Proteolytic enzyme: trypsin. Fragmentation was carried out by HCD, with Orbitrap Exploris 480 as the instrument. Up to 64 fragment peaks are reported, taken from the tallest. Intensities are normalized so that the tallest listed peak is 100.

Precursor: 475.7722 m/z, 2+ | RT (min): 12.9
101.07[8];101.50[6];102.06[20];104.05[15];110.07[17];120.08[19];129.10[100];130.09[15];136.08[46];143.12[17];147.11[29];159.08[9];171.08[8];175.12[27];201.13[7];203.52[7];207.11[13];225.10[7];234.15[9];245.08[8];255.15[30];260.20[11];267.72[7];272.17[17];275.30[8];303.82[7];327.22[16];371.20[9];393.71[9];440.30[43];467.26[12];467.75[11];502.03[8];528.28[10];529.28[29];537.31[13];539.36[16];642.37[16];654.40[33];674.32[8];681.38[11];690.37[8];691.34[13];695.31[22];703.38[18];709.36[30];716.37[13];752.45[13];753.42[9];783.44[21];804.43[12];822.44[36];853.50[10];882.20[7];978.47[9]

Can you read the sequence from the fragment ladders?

The precursor sits at m/z 475.7722 with charge 2+, so the neutral mass is 949.530 Da.

With water plus a proton (19.018) as the starting point, the y ladder from the C-terminus reads:
y1 147.11: +128.09 = K
y2 260.20: +113.09 = L/I
y4 537.31: +277.11 = maybe N + Y; order not shown
y6 709.36: +172.05 = maybe D + G; order not shown
y7 822.44: +113.08 = L/I
From: last y ion; to: whole peptide (MH+); difference: 128.10 = K

The b ions, taken from the N-terminus, build up from a proton (1.007):
b? 528.28: +527.27 = a gap, left open
b? 691.34: +163.06 = Y
b? 804.43: +113.09 = L/I
Difference between MH+ less water and the last b ion: 128.10 = K

b 528.28 plus y 537.31 differs from the neutral mass plus two protons by 114.05 = N

What the steps support is KL[gap 172.05]NYLK; they leave the rest open. L stands for leucine or isoleucine, which have the same mass.

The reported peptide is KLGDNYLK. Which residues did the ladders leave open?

172.05: GD, 172.048 by calculation
Total: 949.523 Da calculated, 949.530 Da from the precursor.

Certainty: 99%
Peak labels: y1-18 (129.10); y1-17 (130.09); Y immonium (136.08); y1 (147.11); y2 (260.20); b7-18^2+ (393.71); prec-17^2+ (467.26); b5 (528.28); y4 (537.31); b6-17 (674.32); b6 (691.34); y6 (709.36); b7 (804.43); y7 (822.44)